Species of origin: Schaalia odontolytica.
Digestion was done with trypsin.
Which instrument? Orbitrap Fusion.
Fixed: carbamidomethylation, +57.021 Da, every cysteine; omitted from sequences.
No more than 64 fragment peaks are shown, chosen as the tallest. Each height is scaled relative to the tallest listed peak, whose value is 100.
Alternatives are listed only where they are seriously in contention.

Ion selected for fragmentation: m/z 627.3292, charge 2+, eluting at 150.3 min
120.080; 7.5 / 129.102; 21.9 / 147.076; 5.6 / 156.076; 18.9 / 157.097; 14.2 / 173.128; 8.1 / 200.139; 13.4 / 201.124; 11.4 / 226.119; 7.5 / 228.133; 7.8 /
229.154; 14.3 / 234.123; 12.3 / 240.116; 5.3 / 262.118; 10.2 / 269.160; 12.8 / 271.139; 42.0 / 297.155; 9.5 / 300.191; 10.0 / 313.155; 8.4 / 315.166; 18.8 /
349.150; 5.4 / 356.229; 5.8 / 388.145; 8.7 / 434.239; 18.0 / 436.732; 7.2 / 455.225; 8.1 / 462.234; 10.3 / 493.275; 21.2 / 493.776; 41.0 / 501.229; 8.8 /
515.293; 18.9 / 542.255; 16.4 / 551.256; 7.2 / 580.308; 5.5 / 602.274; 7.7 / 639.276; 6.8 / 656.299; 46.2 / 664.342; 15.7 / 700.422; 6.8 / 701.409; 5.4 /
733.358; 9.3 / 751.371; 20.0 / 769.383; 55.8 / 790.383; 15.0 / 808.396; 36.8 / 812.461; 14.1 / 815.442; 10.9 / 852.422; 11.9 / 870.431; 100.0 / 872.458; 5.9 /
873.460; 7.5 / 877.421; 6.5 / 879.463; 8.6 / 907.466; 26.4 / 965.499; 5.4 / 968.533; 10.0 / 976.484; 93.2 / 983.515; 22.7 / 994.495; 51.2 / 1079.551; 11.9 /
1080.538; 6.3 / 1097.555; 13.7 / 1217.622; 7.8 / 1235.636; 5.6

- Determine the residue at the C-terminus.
  Histidine, i.e. H.

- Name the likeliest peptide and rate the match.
  GVNLTINSGEIH
Probability: 99%
Alternatives: n/a

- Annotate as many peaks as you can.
  129.102 = a2 | 156.076 = y1 | 157.097 = b2 | 269.160 = y2 | 271.139 = b3 | 297.155 = int(INS-H2O) | 315.166 = int(INS) | 388.145 = int(NSGE) | 455.225 = y4 | 542.255 = y5 | 639.276 = y6-NH3 | 656.299 = y6 | 751.371 = y7-H2O | 769.383 = y7 | 852.422 = y8-H2O | 870.431 = y8 | 965.499 = y9-H2O | 983.515 = y9 | 1079.551 = y10-H2O | 1080.538 = y10-NH3 | 1097.555 = y10

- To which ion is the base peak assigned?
  Peak m/z 870.431 -> y8: the last 8 residues (TINSGEIH), charge 1+.

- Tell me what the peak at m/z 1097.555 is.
  The ion y10 accounts for m/z 1097.555: the last 10 residues (NLTINSGEIH), charge 1+.